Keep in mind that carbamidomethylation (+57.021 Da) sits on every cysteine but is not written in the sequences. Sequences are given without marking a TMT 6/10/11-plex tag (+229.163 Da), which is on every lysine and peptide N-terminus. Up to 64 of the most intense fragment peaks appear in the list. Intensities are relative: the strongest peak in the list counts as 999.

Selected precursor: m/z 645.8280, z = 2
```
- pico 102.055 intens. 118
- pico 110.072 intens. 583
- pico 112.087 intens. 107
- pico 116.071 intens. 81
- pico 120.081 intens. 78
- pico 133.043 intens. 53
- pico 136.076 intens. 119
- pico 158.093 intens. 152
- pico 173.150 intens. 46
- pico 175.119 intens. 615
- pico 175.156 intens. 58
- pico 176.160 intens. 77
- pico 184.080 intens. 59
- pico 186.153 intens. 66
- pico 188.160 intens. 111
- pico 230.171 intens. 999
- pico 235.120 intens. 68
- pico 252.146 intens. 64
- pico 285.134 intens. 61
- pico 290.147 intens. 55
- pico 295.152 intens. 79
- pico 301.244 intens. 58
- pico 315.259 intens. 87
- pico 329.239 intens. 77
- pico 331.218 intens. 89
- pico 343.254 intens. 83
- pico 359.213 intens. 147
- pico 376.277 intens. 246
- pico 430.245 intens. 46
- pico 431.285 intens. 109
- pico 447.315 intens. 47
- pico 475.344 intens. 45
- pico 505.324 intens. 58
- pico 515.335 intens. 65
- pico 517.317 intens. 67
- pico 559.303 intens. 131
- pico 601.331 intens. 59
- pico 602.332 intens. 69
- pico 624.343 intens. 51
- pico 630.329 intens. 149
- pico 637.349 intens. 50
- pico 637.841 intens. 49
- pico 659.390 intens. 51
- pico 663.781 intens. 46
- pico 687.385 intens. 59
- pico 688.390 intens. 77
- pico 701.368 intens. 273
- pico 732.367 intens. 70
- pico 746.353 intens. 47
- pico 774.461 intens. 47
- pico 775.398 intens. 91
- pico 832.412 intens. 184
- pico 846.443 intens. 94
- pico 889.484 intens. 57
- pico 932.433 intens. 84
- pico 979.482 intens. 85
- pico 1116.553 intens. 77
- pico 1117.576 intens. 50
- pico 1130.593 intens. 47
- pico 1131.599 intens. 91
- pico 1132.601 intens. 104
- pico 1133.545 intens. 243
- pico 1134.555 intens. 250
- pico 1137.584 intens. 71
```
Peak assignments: 175.119 y1, 732.367 y6, 932.433 y8, 359.213 b1, 430.245 b2, 559.303 b3, 630.329 b4, 701.368 b5, 832.412 b6, 979.482 b7, 1116.553 b8, 158.093 y1-NH3, 295.152 y2-NH3, 331.218 a1, 602.332 a4, 102.055 immonium E, 110.072 immonium H, 112.087 immonium R-NH3, 120.081 immonium F, 230.171 intact tag
Proposed peptide: EAEAAMFHR
Match probability: 99%
Runners-up: nothing close
Chemical formula: C53[13C]4H88N15[15N]O16S
Calculated monoisotopic mass: 1289.6389 Da
Precursor error: +1.9 ppm
Explained intensity: 54%
Backbone bonds with an ion: 8 of 8
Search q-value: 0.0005
Protein's organism: Homo sapiens
Precursor neutral mass: 1289.641 Da
Order taken from the database: none

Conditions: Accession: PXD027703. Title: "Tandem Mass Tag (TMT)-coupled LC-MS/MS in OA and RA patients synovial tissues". The sample material stems from Homo sapiens. Conditions of this sample: run type: fraction series; material: synovial tissue; mixed groups: rheumatoid arthritis pools and osteoarthritis pools; extract: high pH reversed-phase peptide fraction. The digest was prepared with trypsin. Acquisition: HCD on Q Exactive.